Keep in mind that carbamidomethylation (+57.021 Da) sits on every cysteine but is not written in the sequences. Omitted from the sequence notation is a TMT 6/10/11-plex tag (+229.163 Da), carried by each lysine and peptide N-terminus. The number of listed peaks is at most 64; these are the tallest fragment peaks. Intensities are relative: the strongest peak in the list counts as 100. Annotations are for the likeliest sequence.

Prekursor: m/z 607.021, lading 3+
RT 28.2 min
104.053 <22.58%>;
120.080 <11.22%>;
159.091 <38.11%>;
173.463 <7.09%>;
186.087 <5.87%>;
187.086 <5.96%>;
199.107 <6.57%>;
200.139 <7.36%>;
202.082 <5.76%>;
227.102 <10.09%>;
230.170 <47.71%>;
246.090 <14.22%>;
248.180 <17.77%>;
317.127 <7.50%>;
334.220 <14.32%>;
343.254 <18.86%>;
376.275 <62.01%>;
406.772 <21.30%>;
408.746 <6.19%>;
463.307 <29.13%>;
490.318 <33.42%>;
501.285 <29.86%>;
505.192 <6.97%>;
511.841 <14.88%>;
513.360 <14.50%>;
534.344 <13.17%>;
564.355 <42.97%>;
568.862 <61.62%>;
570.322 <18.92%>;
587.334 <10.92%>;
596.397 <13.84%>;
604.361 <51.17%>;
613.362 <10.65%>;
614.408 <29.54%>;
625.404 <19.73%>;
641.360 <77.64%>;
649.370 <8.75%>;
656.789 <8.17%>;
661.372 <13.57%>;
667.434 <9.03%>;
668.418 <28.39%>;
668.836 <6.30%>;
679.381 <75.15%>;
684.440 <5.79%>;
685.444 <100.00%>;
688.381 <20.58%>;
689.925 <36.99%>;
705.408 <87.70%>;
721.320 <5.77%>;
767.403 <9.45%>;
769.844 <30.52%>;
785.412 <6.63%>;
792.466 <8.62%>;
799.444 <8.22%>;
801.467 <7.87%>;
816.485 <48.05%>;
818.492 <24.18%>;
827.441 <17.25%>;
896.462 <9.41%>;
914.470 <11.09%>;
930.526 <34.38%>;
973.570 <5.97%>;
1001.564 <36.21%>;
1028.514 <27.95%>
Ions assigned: 376.275: y1 | 490.318: y2 | 604.361: y3 | 705.408: y4 | 818.492: y5 | 343.254: b1 | 513.360: b3 | 614.408: b4 | 685.444: b5 | 816.485: b6 | 930.526: b7 | 1001.564: b8 | 587.334: y3-NH3 | 688.381: y4-NH3 | 801.467: y5-NH3 | 596.397: b4-H2O | 667.434: b5-H2O | 973.570: a8 | 186.087: int NA | 246.090: int MN | 317.127: int AMN | 104.053: immonium M | 230.170: tag ion
Peptide: IGLTAMNALTNNK
How sure: high, 99%
Modifications: only the fixed ones | Monoisotopic mass: 1818.0439 Da | Cleavages seen: 11 of 12 | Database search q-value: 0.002

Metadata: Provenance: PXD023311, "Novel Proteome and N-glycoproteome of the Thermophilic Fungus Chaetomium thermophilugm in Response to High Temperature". Species: Thermochaetoides thermophila. Recorded for this sample: strain: CGMCC 3.17990; material: mycelium; medium: CCM medium; time: 3 days growth; temperature: 30, 50 and 55 °C mixed in one TMT set; fraction: 16. Digestion: trypsin. The mass spectrometer used was Q Exactive Plus, with HCD as the fragmentation method.